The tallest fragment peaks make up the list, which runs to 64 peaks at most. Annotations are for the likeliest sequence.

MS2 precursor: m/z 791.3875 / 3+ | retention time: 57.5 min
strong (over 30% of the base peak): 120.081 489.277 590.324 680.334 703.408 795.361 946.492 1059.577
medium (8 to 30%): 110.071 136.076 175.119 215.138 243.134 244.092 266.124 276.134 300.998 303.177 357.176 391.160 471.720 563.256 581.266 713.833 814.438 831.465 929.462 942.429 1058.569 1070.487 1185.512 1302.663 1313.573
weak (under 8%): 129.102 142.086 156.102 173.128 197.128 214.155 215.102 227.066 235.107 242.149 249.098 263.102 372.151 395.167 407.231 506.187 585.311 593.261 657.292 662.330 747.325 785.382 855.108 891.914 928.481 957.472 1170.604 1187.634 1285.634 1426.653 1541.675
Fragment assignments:
946.492 y7
795.361 b7
590.324 y4
120.081 immonium F
680.334 b6
1059.577 y8
489.277 y3
703.408 y5
303.177 y2
244.092 internal QD
942.429 b8
831.465 y6
581.266 b5
1302.663 y10
1313.573 b11
175.119 y1
1070.487 b9
1185.512 b10
110.071 immonium H
215.138 internal LT
563.256 b5-H2O
276.134 internal FQ
929.462 y7-NH3
266.124 b2
391.160 internal DFQ
471.720 b8++
713.833 b12++
814.438 y6-NH3
357.176 internal DQI
1187.634 y9
506.187 internal DFQD
263.102 internal DF
1426.653 b12
235.107 internal DF-CO
215.102 internal VD
891.914 b15++
928.481 y7-H2O
593.261 b10++
1541.675 b13
407.231 y6-H2O++
395.167 b3
372.151 internal QDQ
242.149 internal QI
657.292 b11++
585.311 y9-H2O++
1285.634 y10-NH3
214.155 internal QI-CO
197.128 internal LT-H2O
785.382 p-H2O+++
249.098 b2-NH3
1170.604 y9-NH3
662.330 b6-H2O
Call: HQESVVDFQDQIDQLTK[Carboxymethyl]QR [0.75]
Observed mass: 2371.141 Da

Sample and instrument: Source species: Frankliniella sp. BIOUG14947-G11. Survey of lysine lactylation across the proteome of the western flower thrips, a vector of plant viruses. Whole thrips proteins were digested and lactylated peptides were enriched with an anti-lactyllysine antibody; there are no experimental groups. Conditions of this sample: material: whole insect; extract: anti-lactyllysine immunoaffinity enrichment. Digestion protease: trypsin. Acquisition details: instrument Q Exactive HF, fragmentation HCD.